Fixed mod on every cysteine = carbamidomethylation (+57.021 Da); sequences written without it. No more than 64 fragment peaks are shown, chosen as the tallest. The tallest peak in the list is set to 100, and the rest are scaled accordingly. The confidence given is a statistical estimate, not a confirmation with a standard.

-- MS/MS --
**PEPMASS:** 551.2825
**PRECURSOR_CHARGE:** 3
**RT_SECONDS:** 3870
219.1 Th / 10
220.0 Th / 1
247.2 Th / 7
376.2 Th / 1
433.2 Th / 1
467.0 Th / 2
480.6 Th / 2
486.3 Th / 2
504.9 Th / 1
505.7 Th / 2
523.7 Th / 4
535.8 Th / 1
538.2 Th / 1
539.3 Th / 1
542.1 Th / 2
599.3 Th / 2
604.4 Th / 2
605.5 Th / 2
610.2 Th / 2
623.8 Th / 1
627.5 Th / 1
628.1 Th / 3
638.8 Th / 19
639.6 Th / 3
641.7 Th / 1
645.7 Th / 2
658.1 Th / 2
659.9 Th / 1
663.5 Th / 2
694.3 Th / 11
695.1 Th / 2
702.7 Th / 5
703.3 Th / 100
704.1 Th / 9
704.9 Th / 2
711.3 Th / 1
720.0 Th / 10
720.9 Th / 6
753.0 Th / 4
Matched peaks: 638.8 = y11²⁺, 703.3 = y12²⁺, 753.0 = y13²⁺, 247.2 = b2, 694.3 = y12-H2O²⁺, 219.1 = a2
Proposed peptide: FVEGLPIN[Deamidated]DFSREK [unlikely, 35%]

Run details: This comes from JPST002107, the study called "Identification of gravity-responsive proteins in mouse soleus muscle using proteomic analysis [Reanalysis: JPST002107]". The material is from Mus musculus. Recorded for this sample: strain: C57BL/6J; material: soleus muscle; treatment: hypergravity. The digest was prepared with trypsin. Acquisition instrument: LTQ Orbitrap Elite. Fragment m/z values are accurate only to about 0.5.